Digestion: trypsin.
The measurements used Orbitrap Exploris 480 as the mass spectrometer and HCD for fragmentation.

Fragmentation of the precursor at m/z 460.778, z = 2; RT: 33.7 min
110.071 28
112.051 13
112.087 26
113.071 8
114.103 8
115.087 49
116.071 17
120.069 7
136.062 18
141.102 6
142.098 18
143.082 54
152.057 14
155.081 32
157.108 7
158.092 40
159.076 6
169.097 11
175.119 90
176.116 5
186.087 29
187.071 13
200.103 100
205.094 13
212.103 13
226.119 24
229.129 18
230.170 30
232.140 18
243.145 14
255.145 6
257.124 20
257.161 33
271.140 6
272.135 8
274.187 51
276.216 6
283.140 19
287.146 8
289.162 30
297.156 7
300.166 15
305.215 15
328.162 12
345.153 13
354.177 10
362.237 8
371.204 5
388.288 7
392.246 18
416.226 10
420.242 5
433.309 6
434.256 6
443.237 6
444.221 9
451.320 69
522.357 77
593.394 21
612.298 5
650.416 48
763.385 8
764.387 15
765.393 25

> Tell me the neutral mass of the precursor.
By the relation M = (m/z − 1.00728) × 2, M is 919.541 Da.

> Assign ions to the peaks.
451.320 = y1; 522.357 = y2; 593.394 = y3; 650.416 = y4; 143.082 = b2; 200.103 = b3; 271.140 = b4; 328.162 = b5; 433.309 = y1-H2O; 115.087 = a2; 243.145 = a4; 300.166 = a5; 186.087 = internal GAG; 257.124 = internal AGAG; 305.215 = cleaved tag

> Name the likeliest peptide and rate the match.
AAGAGAAK[TMTpro] - firm, 99%

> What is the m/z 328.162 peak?
Ion b5 is the peak at m/z 328.162: the first 5 residues (AAGAG), charge 1+.